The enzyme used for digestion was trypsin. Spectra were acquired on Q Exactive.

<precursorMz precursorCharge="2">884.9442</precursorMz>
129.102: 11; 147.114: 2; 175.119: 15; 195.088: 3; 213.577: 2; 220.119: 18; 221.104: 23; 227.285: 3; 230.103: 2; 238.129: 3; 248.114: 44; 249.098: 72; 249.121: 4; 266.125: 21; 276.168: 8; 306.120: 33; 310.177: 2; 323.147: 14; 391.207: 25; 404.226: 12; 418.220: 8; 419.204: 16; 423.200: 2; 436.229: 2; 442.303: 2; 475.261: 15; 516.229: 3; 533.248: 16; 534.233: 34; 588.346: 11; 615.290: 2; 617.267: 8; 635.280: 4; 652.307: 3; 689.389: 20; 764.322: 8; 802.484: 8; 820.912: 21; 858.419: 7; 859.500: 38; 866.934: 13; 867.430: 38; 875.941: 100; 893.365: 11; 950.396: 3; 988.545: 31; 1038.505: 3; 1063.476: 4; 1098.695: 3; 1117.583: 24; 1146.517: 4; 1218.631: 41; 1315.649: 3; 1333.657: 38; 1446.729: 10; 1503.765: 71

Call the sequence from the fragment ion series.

Precursor m/z 884.9442 at 2+ works out to 1767.874 Da neutral mass.

The y series is read from the C-terminus and starts from water plus a proton (19.018):
y1 175.119: +156.101 = R
y2 276.168: +101.049 = T
y3 404.226: +128.058 = Q
y4 475.261: +71.035 = A
y5 588.346: +113.085 = L/I
y6 689.389: +101.043 = T
y7 802.484: +113.095 = L/I
y8 859.500: +57.016 = G
y9 988.545: +129.045 = E
y10 1117.583: +129.038 = E
y11 1218.631: +101.048 = T
y12 1333.657: +115.026 = D
y13 1446.729: +113.072 = L/I
y14 1503.765: +57.036 = G
Last y ion to whole peptide (MH+): 265.12 = maybe H + Q; order not shown

With a proton (1.007) as the starting point, the b ladder from the N-terminus reads:
b2 266.125: +265.118 = maybe H + Q; order not shown
b3 323.147: +57.022 = G
b4 436.229: +113.082 = L/I
b6 652.307: +216.078 = maybe D + T, or E + S; order not shown

These singly charged ions give only part of the sequence: <265.118>GLDTEEGLTLAQTR. Any L could be I.

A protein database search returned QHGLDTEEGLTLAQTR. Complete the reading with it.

265.118 Da is QH, whose residues add up to 265.117.
Whole peptide: calculated 1767.875 Da, measured 1767.874.

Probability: 0.99
Fragment matches:
175.119 y1
195.088 HG internal
238.129 a2
248.114 b2-H2O
249.098 b2-NH3
266.125 b2
276.168 y2
306.120 b3-NH3
323.147 b3
404.226 y3
418.220 b4-H2O
419.204 b4-NH3
423.200 HGLD internal
436.229 b4
475.261 y4
533.248 b5-H2O
534.233 b5-NH3
588.346 y5
635.280 b6-NH3
652.307 b6
689.389 y6
764.322 b7-NH3
802.484 y7
820.912 y15 2+
859.500 y8
875.941 precursor-H2O 2+
893.365 b8-NH3
950.396 b9-NH3
988.545 y9
1063.476 b10-NH3
1117.583 y10
1218.631 y11
1315.649 y12-H2O
1333.657 y12
1446.729 y13
1503.765 y14